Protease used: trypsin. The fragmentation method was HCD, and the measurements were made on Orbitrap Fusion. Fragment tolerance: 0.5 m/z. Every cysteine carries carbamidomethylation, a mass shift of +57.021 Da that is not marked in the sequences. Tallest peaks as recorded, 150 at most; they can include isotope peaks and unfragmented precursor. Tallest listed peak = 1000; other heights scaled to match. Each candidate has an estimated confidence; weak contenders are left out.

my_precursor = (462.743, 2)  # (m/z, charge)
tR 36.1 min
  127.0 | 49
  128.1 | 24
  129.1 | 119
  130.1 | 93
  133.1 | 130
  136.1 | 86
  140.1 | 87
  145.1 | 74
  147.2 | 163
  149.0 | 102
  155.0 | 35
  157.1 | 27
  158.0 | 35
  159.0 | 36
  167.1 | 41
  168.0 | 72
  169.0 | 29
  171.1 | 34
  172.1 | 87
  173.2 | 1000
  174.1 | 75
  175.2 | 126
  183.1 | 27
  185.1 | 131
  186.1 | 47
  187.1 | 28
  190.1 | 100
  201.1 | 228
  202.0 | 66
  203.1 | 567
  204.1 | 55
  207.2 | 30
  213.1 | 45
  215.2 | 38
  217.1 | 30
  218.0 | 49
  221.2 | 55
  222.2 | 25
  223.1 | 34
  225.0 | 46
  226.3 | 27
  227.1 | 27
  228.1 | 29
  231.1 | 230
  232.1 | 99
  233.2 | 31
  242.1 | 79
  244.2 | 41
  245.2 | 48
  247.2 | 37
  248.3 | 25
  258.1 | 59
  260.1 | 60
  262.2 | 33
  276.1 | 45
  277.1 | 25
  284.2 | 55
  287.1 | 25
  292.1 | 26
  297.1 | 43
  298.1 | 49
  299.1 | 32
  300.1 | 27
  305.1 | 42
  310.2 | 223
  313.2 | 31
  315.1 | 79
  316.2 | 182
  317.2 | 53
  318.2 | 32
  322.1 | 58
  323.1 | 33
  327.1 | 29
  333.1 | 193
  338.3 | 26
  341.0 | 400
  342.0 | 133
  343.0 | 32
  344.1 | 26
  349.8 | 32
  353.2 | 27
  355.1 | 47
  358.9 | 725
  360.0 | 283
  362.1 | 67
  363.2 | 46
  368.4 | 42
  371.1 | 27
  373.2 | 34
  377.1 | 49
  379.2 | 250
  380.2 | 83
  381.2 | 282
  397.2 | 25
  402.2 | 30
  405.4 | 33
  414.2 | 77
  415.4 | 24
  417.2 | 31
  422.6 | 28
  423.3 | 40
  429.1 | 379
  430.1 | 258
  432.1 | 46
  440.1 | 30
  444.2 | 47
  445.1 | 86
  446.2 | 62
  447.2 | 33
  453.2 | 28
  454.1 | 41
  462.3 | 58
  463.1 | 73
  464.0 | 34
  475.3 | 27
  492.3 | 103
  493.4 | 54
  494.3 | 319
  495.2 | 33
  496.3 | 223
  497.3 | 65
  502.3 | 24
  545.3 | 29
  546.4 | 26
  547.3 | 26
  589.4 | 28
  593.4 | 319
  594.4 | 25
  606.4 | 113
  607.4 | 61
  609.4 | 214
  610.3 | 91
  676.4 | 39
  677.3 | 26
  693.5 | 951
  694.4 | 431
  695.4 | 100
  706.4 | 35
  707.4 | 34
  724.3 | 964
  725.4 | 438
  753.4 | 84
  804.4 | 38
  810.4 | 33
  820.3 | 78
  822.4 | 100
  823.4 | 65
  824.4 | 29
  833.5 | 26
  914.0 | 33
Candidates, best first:
* TVDLYASR | very high, 99%
Mods: none; Molecular formula: C40H65N11O14; Monoisotopic mass: 923.4712 Da; Share of listed intensity explained: 28%; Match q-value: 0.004; Observed mass: 923.471 Da; Stretches of unproven order: T1-V2
Interpreted peaks: 136.1 -> imm. Y | 173.2 -> a2 | 175.2 -> y1 | 183.1 -> b2-H2O | 201.1 -> b2 | 262.2 -> y2 | 298.1 -> b3-H2O | 316.2 -> b3 | 333.1 -> y3 | 429.1 -> b4 | 496.3 -> y4 | 497.3 -> y4 iso1 | 609.4 -> y5 | 610.3 -> y5 iso1 | 724.3 -> y6 | 725.4 -> y6 iso1